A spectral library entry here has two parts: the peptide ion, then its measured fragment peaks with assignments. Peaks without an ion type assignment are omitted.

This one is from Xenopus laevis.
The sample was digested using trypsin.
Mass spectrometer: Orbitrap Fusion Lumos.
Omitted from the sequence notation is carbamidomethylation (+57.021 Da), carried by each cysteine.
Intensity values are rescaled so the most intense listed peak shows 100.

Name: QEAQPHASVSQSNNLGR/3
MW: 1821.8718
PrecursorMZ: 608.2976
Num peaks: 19
101.071 19 a1+
232.140 17 y2+
235.118 27 int PH
312.117 12 b3-NH3+
329.144 23 b3+
337.157 33 b6-H2O++
372.676 17 b7-H2O++
393.186 13 int PHAS
416.191 23 b8-H2O++
459.271 22 y4+
573.309 24 y5+
602.294 100 parent-H2O+++
660.341 78 y6+
683.844 50 y13++
783.391 14 y15++
788.403 18 y7+
875.430 42 y8+
1061.536 25 y10+
1132.568 27 y11+
Probability: 99%

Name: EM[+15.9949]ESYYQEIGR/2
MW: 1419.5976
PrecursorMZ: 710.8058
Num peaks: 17
112.086 6 imm. R-NH3
136.076 13 imm. Y
175.118 12 y1+
213.087 18 b2-CH4SO+
232.140 59 y2+
259.075 71 b2-H2O+
277.086 21 b2+
345.225 15 y3+
388.117 26 b3-H2O+
474.268 29 y4+
475.150 17 b4-H2O+
602.325 44 y5+
765.388 100 y6+
928.450 52 y7+
997.473 13 y8-H2O+
1015.483 43 y8+
1144.522 62 y9+
Probability: 99%

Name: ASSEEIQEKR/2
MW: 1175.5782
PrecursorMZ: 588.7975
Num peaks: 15
101.070 16 imm. Q
131.081 31 a2+
159.077 57 b2+
175.119 66 y1+
303.214 45 y2+
432.257 26 y3+
504.201 33 b5+
509.764 93 y8++
553.286 50 y9++
560.318 100 y4+
579.798 47 parent-H2O++
673.404 66 y5+
802.448 70 y6+
931.488 36 y7+
1018.521 57 y8+
Probability: 99%

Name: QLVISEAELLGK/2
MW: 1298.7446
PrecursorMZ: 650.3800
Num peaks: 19
101.071 17 a1+
129.102 31 y1-H2O+
130.086 9 y1-NH3+
147.113 19 y1+
173.128 46 int IS-CO
201.123 26 int IS
204.134 36 y2+
214.155 66 a2+
224.139 30 b2-H2O+
242.150 61 b2+
317.219 30 y3+
323.208 22 b3-H2O+
324.193 20 b3-NH3+
341.220 36 b3+
430.303 17 y4+
641.373 77 parent-H2O++
846.456 100 y8+
959.539 59 y9+
1058.609 41 y10+
Probability: 99%

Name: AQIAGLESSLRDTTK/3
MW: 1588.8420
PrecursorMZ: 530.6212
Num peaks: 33
129.065 3 int AG
129.102 11 y1-H2O+
130.086 4 y1-NH3+
143.118 6 int GL-CO
147.113 12 y1+
157.133 8 int IA-CO
171.112 7 int GL
172.107 6 a2+
173.127 6 int SL-CO
183.076 36 b2-NH3+
185.128 8 int IA
200.103 100 b2+
201.123 6 int SL
214.157 4 int QI-CO
215.140 9 int LE-CO
242.150 14 int QI
243.134 5 int LE
248.161 7 y2+
313.188 14 b3+
349.207 8 y3+
518.765 6 y9++
575.310 5 y10++
594.824 3 y11-H2O++
603.823 42 y11++
620.330 4 y5+
630.342 7 y12-H2O++
639.341 72 y12++
686.866 5 y13-H2O++
695.884 77 y13++
751.404 12 y14-NH3++
889.463 4 y8-H2O+
907.495 14 y8+
1036.531 12 y9+
Probability: 99%